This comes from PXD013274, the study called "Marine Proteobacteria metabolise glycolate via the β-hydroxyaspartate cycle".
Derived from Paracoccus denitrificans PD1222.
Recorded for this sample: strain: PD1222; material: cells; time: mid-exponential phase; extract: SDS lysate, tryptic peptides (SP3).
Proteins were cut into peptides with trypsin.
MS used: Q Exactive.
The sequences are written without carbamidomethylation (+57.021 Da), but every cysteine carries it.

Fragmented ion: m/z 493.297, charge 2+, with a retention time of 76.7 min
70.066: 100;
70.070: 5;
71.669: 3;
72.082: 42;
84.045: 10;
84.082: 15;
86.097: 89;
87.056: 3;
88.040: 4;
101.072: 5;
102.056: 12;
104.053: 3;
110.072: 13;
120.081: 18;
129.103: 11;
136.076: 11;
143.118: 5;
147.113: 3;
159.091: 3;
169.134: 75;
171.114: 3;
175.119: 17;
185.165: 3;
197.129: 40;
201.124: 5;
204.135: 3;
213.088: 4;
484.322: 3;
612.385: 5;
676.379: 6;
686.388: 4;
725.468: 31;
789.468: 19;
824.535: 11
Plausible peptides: unknown